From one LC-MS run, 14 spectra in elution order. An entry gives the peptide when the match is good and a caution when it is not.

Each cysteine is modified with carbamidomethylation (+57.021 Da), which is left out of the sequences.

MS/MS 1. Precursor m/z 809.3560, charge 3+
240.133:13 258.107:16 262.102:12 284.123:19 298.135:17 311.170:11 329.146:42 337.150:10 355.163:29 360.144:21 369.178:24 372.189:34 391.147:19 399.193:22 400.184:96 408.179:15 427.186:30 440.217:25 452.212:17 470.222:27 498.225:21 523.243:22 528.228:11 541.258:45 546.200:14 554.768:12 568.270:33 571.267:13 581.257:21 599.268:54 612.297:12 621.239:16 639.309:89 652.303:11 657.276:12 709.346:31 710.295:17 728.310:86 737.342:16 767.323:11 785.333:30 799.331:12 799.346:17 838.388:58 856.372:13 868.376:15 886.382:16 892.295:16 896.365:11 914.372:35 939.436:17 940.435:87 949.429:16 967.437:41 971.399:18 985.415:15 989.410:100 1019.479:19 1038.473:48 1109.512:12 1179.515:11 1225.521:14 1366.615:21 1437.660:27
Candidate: AGEAAPAAAETPAEEAPAAETEEGEG
Estimated probability: 90%
Not ruled out: nothing close
Elemental formula: C99H152N26O45 | Precursor error: +2.3 ppm
What each peak is: y10 at 989.410; b5 at 400.184; b8 at 639.309; b11 at 940.435; int PAAETE at 599.268; b4 at 329.146; a5 at 372.189; b7 at 568.270; int PAEE at 427.186; int PAAET at 470.222; b16 at 1437.660; int PAAAE at 440.217; int EAAP at 369.178; b15 at 1366.615; b12-H2O at 1019.479; y4 at 391.147; y10-H2O at 971.399; b3 at 258.107; y6 at 621.239; int AAP at 240.133; y3 at 262.102; int AAPA at 311.170

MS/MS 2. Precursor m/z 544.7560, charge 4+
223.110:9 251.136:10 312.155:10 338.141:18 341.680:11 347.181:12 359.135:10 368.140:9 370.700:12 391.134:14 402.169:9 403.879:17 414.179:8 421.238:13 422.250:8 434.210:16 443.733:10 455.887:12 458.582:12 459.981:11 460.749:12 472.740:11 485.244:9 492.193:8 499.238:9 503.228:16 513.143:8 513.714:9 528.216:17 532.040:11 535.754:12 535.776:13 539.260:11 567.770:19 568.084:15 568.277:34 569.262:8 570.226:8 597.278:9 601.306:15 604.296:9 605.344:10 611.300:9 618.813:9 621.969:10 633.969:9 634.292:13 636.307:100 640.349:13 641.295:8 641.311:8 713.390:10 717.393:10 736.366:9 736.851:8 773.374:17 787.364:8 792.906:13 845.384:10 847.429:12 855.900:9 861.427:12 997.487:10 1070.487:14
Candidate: FEHNITYHTM(+15.99)LHAQFDR
Estimated probability: 99%
Not ruled out: nothing close
Elemental formula: C97H138N28O28S | Precursor error: -0.3 ppm
What each peak is: y5 at 636.307; y9 2+ at 567.770; y6 at 773.374; b4 at 528.216; int TYHT at 503.228; y9-CH4SO 2+ at 535.776; b5-H2O 2+ at 312.155; y7 2+ at 443.733; int HTM(+15.99)L at 499.238; y15 3+ at 633.969; b5 at 641.311; b3 at 414.179

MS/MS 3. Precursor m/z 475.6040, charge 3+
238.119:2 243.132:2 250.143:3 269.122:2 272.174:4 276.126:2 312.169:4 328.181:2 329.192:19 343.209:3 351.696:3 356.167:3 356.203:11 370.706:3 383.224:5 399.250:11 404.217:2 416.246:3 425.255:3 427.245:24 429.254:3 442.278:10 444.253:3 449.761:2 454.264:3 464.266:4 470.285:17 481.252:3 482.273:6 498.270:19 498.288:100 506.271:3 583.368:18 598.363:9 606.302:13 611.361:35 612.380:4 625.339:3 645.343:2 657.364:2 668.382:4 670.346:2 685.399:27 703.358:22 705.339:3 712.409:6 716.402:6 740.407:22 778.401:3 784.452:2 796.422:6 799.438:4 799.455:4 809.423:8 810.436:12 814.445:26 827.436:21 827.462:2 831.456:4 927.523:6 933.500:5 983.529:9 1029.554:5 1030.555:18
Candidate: RAQAALESVGLGPR
Estimated probability: 99%
Not ruled out: nothing close
Elemental formula: C60H105N21O19 | Precursor error: +0.4 ppm
What each peak is: b6 at 611.361; y7 at 685.399; y8 at 814.445; b4 at 427.245; b7 at 740.407; b8 at 827.436; b5 at 498.270; y3 at 329.192; a6 at 583.368; a5 at 470.285; b3 at 356.203; y4 at 442.278; b10 at 983.529; y6 at 598.363; b8-H2O at 809.423; y8-H2O at 796.422; y5-NH3 at 482.273; a7 at 712.409; y9 at 927.523; a8 at 799.438; y3-NH3 at 312.169; y2 at 272.174; y9 2+ at 464.266; y7-NH3 at 668.382; y4-NH3 at 425.255; b5-NH3 at 481.252; y7 2+ at 343.209; b7 2+ at 370.706; int LE at 243.132
Another precursor seems to contribute: IAIVPTKPMATQR, charge 3, m/z 475.94; its peaks: y5 at 606.302; y6 at 703.358; y7 at 831.456; y9 at 1029.554

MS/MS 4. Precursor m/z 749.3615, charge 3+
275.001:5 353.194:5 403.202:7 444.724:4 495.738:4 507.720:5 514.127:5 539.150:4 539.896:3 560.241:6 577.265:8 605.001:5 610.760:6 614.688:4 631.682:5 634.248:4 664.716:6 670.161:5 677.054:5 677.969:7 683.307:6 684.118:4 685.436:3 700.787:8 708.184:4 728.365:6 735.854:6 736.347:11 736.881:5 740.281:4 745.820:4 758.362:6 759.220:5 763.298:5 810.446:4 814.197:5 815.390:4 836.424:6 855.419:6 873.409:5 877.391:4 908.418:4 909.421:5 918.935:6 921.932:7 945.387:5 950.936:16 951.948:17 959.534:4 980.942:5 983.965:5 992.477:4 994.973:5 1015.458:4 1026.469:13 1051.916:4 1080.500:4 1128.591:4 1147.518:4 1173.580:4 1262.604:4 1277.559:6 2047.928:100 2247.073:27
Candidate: VVFSADRPPSAMTEM(+15.99)DAHLR
Estimated probability: 85%
Not ruled out: another sequence or form, probability 15%
Elemental formula: C95H152N28O31S2 | Precursor error: +0.3 ppm
What each peak is: y18 at 2047.928; y17 2+ at 950.936; y17-CH4SO 2+ at 918.935; y6 at 758.362; y11 at 1277.559; b14-H2O 2+ at 735.854; y18-H2O 2+ at 1015.458

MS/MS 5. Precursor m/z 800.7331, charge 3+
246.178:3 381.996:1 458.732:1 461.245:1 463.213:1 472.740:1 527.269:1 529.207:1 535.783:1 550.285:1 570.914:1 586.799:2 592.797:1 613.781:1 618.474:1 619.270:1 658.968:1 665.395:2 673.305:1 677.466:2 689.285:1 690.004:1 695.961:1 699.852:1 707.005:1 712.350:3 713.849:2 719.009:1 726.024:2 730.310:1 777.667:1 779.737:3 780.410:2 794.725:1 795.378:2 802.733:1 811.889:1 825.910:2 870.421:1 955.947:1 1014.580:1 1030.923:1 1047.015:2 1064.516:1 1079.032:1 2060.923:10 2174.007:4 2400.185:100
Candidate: ILLSHTDGNFMGHVQQTM(+15.99)GAVK
Estimated probability: 85%
Not ruled out: ILLSHTDGNFM(+15.99)GHVQQTMGAVK, probability 5%
The site of the modification is ambiguous.
Elemental formula: C103H166N30O32S2 | Precursor error: +2.0 ppm
What each peak is for the first candidate: precursor at 2400.185; y19 at 2060.923; y20 at 2174.007; y2 at 246.178; b13 2+ at 712.350; b6 at 665.395; b7 at 780.410; b15 2+ at 825.910; precursor-H2O 3+ at 794.725

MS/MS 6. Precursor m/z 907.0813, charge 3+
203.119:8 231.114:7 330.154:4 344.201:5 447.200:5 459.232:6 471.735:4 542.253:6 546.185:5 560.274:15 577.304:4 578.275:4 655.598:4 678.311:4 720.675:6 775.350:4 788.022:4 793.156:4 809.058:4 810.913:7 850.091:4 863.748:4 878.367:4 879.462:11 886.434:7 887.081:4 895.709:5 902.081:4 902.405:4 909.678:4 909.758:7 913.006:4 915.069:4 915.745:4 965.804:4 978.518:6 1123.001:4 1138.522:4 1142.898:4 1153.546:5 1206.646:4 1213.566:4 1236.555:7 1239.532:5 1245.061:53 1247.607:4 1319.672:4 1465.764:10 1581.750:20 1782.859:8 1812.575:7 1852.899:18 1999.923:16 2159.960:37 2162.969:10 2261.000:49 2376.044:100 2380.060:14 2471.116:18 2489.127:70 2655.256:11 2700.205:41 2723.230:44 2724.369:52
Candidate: MVLDTCM(+15.99)ATVGAVSNPDHMNQNLGK
Estimated probability: 90%
Not ruled out: nothing close
Elemental formula: C110H183N33O39S4 | Precursor error: -0.5 ppm
What each peak is: y22 at 2376.044; y23 at 2489.127; y23 2+ at 1245.061; y21 at 2261.000; y20 at 2159.960; y15 at 1581.750; y23-H2O at 2471.116; y18 at 1852.899; y19 at 1999.923; b5 at 560.274; a2 at 203.119; b2 at 231.114; y23-NH3 2+ at 1236.555; b4 at 459.232; b3 at 344.201; y10 at 1153.546

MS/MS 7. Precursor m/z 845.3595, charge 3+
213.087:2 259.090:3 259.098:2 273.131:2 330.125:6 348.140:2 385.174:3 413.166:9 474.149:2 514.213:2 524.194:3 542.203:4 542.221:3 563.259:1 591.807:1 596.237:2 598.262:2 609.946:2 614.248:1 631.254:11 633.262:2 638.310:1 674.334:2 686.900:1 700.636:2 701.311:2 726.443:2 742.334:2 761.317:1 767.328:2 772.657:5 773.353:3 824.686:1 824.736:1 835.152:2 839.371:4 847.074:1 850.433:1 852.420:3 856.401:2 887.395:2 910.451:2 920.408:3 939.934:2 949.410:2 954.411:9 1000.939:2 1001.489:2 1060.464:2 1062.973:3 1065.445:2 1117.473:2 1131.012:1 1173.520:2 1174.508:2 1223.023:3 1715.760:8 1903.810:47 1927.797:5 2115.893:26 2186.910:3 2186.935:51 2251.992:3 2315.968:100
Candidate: STTGEVVHVDAGFHM(+15.99)MGMPDAEEA
Estimated probability: 45%
Not ruled out: STTGEVVHVDAGFHMM(+15.99)GMPDAEEA, probability 40%; another sequence or form, probability 15%
The site of the modification is ambiguous.
What each peak is for the first candidate: b22 at 2315.968; b21 at 2186.935; b18 at 1903.810; b20 at 2115.893; y6 at 631.254; int PDAE at 413.166; b16 at 1715.760; y3-H2O at 330.125; int EE at 259.090; b23 2+ at 1223.023; y3 at 348.140; b7 at 674.334; b9 at 910.451; int PD at 213.087; b19 2+ at 1000.939

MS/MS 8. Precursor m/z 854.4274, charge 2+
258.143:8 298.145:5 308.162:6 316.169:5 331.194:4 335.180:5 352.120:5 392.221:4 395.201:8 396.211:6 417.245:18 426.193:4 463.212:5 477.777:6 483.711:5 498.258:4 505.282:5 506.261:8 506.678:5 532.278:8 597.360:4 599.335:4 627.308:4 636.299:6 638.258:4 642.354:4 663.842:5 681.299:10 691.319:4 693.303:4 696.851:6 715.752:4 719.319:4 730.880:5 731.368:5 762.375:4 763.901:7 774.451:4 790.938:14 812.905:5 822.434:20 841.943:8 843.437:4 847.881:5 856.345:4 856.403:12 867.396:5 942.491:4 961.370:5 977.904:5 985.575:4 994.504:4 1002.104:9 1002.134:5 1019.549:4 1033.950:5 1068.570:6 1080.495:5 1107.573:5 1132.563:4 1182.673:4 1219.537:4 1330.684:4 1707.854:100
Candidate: IAMM(+15.99)LDM(+15.99)PLKDIER
Estimated probability: 90%
Not ruled out: nothing close
Elemental formula: C72H126N18O23S3 | Precursor error: -0.2 ppm
What each peak is: precursor at 1707.854; precursor-CH4SO 2+ at 822.434; y3 at 417.245; y4 at 532.278; y11 2+ at 696.851; y9-CH4SO at 1068.570; b4 at 463.212; b3 at 316.169; y5-H2O at 642.354; b6 at 691.319; y9 at 1132.563; y12 2+ at 762.375

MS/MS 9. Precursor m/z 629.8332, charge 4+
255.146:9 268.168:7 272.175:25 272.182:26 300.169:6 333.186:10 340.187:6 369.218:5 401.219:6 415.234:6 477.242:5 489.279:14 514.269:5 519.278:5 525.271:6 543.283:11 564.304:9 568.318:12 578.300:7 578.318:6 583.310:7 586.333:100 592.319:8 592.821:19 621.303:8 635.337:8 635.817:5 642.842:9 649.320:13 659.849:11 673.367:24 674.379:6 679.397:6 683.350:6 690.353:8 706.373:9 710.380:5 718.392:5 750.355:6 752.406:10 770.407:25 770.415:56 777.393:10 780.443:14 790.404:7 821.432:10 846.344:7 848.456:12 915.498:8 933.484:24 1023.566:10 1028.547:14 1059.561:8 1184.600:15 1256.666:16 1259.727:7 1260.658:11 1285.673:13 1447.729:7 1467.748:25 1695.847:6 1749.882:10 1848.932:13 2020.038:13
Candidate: WITPGIVDAHSHLGVYPSPGVSAR
Estimated probability: 90%
Not ruled out: nothing close
Elemental formula: C115H174N32O32 | Precursor error: +2.6 ppm
What each peak is: y6 at 586.333; y8 at 770.415; a2 at 272.175; y7 at 673.367; y9 at 933.484; y12-H2O 2+ at 592.821; y5 at 489.279; y18 at 1848.932; y6-H2O at 568.318; y3 at 333.186; y8-H2O at 752.406; y17 at 1749.882; int PGI at 268.168; y23 4+ at 583.310; b2 at 300.169; b3 at 401.219; int PSPGVS at 525.271; y4-NH3 at 415.234

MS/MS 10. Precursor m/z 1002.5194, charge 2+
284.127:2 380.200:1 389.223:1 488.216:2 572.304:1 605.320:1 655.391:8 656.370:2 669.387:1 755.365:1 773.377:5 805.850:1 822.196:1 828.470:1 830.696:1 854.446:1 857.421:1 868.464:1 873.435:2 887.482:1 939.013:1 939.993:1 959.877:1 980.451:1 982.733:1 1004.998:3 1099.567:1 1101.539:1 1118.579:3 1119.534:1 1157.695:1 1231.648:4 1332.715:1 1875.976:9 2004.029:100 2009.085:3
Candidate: GAPADFLTLDPNHPNLVGR
Estimated probability: 90%
Not ruled out: nothing close
Elemental formula: C89H138N26O27 | Precursor error: +0.9 ppm
What each peak is: precursor at 2004.029; y17 at 1875.976; y6 at 655.391; b8 at 773.377; y11 at 1231.648; y10 at 1118.579; int PAD at 284.127; y12 at 1332.715; y10-NH3 at 1101.539; b9-H2O at 868.464; b8-H2O at 755.365; y15 2+ at 854.446

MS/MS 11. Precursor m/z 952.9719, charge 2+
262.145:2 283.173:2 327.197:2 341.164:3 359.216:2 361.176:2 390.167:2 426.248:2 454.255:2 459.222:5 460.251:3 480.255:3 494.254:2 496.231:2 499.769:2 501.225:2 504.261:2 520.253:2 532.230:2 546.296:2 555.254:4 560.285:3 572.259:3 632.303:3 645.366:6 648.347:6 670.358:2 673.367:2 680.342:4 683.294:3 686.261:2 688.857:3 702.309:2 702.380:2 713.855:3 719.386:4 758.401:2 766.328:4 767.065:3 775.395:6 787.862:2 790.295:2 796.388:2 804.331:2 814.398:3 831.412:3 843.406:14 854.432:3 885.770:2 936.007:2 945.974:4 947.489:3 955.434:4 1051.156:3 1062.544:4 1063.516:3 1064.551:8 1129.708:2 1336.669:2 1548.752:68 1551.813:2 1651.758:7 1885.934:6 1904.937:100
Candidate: WGLPPEYPM(+15.99)VAPAYAAR
Estimated probability: 90%
Not ruled out: nothing close
Elemental formula: C90H129N21O23S | Precursor error: +0.1 ppm
What each peak is: precursor at 1904.937; y14 at 1548.752; b7 at 843.406; y6 at 648.347; b6 at 680.342; y10 at 1062.544; y7 at 719.386; y15 2+ at 831.412; y4 at 480.255; int PEY at 390.167

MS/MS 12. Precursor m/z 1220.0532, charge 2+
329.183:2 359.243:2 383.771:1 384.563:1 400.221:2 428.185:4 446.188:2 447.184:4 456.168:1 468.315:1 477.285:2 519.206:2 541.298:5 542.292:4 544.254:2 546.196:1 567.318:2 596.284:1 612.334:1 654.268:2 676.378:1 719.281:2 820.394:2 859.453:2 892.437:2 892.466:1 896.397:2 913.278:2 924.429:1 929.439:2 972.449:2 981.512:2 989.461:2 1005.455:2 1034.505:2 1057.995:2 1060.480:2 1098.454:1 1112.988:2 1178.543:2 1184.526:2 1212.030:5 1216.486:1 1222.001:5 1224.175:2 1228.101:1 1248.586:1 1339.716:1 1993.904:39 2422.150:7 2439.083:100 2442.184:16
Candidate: SQTEPPEDLMQYEAM(+15.99)AQDALR
Estimated probability: 55%
Not ruled out: SQTEPPEDLM(+15.99)QYEAMAQDALR, probability 5%; another sequence or form, probability 40%
The site of the modification is ambiguous.
What each peak is for the first candidate: precursor at 2439.083; y17 at 1993.904; b4-H2O at 428.185; y3 at 359.243; b4 at 446.188; y7 at 820.394

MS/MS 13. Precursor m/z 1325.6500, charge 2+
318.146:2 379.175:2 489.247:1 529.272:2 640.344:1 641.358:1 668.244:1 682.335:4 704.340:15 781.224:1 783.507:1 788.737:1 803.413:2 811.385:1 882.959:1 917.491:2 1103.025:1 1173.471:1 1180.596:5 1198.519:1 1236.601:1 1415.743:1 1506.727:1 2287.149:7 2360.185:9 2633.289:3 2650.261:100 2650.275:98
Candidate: QIQSLEQM(+15.99)GIPAGSYDLVPLDGM(+15.99)R
Estimated probability: 60%
Not ruled out: another sequence or form, probability 40%
What each peak is: precursor at 2650.275; y6 at 704.340; b6-NH3 at 682.335; y3 at 379.175; y7 at 803.413; y14 at 1506.727; y6-CH4SO at 640.344

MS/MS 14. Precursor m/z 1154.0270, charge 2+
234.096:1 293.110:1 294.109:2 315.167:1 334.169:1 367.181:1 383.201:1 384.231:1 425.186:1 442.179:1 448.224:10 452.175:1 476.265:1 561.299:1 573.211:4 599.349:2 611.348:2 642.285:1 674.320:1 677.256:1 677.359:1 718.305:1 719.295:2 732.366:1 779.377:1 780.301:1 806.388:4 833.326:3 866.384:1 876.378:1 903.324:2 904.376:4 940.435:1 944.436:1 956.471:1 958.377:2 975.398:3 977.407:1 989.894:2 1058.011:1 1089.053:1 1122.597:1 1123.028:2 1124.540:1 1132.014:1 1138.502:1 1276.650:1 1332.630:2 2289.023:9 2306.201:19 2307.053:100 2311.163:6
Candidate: QAQMMQDAAGPMAGLMGGLPGM(+15.99)K
Estimated probability: 90%
Not ruled out: nothing close
Elemental formula: C94H159N27O30S5 | Precursor error: +1.9 ppm
What each peak is: y4 at 448.224; y8 at 806.388; b5-NH3 at 573.211; b8 at 904.376; b9 at 975.398; b7 at 833.326; y14 at 1332.630; b9-NH3 at 958.377; y7-CH4SO at 611.348; b4-NH3 at 442.179; y5 at 561.299; b6 at 718.305

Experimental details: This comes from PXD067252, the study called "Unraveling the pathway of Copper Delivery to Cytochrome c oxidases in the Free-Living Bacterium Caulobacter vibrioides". Species sampled: Caulobacter vibrioides NA1000. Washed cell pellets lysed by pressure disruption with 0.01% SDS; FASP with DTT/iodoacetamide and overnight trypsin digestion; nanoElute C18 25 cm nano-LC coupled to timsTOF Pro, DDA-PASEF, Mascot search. Experimental condition: strain: NA1000; material: whole cells. Digestion protease: trypsin. Tandem mass spectra were obtained on timsTOF Pro.